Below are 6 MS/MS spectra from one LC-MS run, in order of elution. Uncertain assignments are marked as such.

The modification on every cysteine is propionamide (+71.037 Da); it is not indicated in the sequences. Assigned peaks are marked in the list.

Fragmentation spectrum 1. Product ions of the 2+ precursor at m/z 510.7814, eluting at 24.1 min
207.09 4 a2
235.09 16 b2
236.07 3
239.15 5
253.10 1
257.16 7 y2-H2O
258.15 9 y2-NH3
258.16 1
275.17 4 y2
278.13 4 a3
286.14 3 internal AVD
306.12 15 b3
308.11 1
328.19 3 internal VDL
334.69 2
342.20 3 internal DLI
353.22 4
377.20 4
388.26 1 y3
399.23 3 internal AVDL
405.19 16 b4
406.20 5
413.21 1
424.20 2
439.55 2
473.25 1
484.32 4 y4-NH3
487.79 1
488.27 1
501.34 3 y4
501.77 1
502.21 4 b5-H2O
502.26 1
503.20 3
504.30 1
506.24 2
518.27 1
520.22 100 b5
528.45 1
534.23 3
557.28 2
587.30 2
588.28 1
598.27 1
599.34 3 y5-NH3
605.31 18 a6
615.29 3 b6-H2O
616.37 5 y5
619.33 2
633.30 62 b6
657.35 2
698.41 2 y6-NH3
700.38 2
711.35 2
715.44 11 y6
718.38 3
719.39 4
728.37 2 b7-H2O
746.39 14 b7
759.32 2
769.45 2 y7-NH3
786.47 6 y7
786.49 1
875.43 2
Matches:
1) D(-h2o)HAVDLIQK [high]
Elemental formula: C45H73N13O14
Precursor mass error: +8.1 ppm
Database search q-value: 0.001

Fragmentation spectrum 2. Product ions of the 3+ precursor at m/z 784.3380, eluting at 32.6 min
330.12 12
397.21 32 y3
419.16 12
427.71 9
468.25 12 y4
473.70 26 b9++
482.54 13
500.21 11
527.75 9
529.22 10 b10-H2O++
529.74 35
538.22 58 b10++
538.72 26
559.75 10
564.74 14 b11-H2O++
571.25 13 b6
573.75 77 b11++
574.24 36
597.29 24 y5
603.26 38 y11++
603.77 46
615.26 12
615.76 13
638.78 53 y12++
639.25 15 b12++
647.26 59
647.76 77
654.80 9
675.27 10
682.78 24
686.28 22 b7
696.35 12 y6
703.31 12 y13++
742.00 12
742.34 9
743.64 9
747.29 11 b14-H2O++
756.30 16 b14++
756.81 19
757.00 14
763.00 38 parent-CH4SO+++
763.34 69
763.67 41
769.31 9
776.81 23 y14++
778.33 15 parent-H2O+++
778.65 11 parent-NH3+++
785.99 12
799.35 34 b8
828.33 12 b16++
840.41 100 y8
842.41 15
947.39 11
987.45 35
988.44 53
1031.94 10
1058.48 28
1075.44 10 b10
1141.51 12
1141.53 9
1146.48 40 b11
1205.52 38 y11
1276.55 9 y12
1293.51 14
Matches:
1) ASSHSTDLM(ox)EAMAM(diox)GSVEASYK [high]
Elemental formula: C94H151N25O39S3
Precursor mass error: +6.7 ppm
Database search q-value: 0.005
Source protein: Isoform M1 of Pyruvate kinase PKM (PKM, P14618-2)
Residues: 401-422

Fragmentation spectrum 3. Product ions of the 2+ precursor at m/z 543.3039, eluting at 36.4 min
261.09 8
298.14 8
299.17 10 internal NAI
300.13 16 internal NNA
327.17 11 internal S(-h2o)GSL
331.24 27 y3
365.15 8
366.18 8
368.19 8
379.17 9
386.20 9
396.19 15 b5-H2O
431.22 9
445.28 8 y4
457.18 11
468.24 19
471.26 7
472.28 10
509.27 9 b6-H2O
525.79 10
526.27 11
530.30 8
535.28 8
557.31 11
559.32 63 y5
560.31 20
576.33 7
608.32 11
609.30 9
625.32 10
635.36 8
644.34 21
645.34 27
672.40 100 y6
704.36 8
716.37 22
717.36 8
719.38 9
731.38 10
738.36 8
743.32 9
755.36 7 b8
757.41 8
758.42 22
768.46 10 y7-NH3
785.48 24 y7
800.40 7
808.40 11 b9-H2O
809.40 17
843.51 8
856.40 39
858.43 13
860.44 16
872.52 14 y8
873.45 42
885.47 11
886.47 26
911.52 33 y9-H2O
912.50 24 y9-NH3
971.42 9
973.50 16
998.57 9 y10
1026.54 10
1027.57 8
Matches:
1) SS(-h2o)GSLLNNAIK [low]
2) SSGS(-h2o)LLNNAIK [very low]
3) S(-h2o)SGSLLNNAIK [very low]
Localization is not certain.

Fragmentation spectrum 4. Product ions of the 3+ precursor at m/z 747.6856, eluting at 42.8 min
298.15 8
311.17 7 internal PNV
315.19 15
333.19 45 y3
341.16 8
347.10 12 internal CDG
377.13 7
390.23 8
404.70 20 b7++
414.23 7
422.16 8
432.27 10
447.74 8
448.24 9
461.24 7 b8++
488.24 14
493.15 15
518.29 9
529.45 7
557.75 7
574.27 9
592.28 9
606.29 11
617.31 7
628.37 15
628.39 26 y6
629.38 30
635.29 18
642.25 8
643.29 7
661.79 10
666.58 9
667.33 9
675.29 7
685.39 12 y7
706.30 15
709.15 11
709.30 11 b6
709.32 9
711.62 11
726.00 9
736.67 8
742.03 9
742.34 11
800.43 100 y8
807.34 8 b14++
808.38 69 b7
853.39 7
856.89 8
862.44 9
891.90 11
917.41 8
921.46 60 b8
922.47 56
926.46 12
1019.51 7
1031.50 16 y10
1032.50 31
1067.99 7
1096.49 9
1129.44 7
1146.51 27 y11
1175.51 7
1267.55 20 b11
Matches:
1) NM(ox)VHPNVICDGCN(deam)GPVVGTR [moderate]
2) NMVHP(ox)NVICDGCN(deam)GPVVGTR [very low]
3) NMVH(ox)PNVICDGCN(deam)GPVVGTR [very low]
Localization is not certain.
Source protein: Sequestosome-1 (SQSTM1, Q13501)
Residues: 120-139

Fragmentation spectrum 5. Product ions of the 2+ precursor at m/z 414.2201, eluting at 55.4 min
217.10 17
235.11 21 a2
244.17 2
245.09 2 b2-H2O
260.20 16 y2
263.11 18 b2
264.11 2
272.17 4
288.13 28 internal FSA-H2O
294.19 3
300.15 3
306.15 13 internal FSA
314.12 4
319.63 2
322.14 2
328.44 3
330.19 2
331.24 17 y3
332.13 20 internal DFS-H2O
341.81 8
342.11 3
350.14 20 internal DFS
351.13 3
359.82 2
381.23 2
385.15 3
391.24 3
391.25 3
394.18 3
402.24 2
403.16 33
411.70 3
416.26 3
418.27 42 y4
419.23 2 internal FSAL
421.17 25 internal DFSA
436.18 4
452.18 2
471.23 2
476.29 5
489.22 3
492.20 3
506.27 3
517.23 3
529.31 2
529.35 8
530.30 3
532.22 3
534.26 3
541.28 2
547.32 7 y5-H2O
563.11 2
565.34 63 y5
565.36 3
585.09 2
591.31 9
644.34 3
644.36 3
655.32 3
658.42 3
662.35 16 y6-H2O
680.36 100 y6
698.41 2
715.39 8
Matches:
1) FDFSALK [very high]
Elemental formula: C40H58N8O11
Precursor mass error: +3.8 ppm
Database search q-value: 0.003
Source protein: Phosphoglucomutase-1 (PGM1, P36871)
Residues: 203-209

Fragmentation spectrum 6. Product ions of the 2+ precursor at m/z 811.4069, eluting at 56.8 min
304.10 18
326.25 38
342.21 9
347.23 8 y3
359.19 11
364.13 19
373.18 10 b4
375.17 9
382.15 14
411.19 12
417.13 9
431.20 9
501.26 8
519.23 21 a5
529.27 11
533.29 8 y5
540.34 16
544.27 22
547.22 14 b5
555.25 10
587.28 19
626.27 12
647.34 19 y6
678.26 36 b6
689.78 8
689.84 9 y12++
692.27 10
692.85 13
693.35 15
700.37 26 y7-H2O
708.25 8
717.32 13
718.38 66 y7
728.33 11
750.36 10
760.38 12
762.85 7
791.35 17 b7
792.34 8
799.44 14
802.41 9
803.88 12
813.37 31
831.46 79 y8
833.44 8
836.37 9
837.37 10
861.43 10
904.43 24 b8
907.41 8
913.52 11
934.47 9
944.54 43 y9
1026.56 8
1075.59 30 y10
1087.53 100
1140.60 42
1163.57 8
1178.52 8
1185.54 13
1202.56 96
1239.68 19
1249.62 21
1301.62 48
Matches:
1) SGVECMIIANDATVK [very high]
Elemental formula: C67H116N18O24S2
Precursor mass error: +8.7 ppm
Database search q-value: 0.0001
Source protein: Methylcrotonoyl-CoA carboxylase beta chain, mitochondrial (MCCC2, Q9HCC0)
Residues: 127-141

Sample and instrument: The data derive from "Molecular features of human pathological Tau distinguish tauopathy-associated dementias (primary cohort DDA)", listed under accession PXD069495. The specimen is from Homo sapiens. Experimental condition: material: cerebral cortex; clinical group: Alzheimer disease; extract: sarkosyl-insoluble fraction. enzyme=trypsin. The instrument in this experiment was timsTOF Pro.